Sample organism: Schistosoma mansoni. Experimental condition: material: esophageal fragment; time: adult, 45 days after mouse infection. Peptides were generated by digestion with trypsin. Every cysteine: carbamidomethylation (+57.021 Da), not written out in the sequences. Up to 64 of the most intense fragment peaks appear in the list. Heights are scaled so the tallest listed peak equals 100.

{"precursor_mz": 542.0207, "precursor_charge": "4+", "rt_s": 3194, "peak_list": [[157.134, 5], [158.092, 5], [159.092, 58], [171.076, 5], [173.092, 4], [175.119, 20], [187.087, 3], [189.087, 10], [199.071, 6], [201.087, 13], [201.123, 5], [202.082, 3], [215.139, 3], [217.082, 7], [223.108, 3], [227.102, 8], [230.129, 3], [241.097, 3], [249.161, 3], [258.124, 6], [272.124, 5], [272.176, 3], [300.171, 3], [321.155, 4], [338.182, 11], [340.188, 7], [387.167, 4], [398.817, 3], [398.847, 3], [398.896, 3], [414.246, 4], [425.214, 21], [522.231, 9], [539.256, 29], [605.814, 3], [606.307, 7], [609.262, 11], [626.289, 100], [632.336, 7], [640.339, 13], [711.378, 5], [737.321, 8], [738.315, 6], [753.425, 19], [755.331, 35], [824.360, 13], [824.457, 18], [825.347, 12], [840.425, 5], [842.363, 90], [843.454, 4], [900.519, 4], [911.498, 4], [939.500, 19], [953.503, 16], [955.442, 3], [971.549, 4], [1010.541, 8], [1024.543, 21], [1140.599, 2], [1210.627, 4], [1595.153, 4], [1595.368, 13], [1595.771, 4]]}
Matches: {"RKEPELWAEALSESNSYR": "high, 99%"}
Calculated mass: 2164.0549 Da; Precursor mass error: -0.6 ppm; Intensity explained: 77%; Bonds covered: 13 of 17; From protein: Clathrin heavy chain (A0A3Q0KQD5); Position in protein: 951-968; Species: Schistosoma mansoni; Observed mass: 2164.054 Da
Peaks accounted for:
175.119: y1
338.182: y2
425.214: y3
539.256: y4
626.289: y5
755.331: y6
842.363: y7
955.442: y8
414.246: b3
640.339: b5
753.425: b6
939.500: b7
1010.541: b8
1210.627: b10
605.814: b10 2+
158.092: y1-NH3
321.155: y2-NH3
522.231: y4-NH3
609.262: y5-NH3
737.321: y6-H2O
824.360: y7-H2O
173.092: internal AE-CO
189.087: internal SE-CO
199.071: internal SE-H2O
201.087: internal AE
201.123: internal LS
202.082: internal SN
217.082: internal SE
227.102: internal EP
230.129: internal WA-CO
258.124: internal WA
272.124: internal AEA
272.176: internal LW-CO
300.171: internal LW
340.188: internal PEL
387.167: internal WAE
159.092: W immonium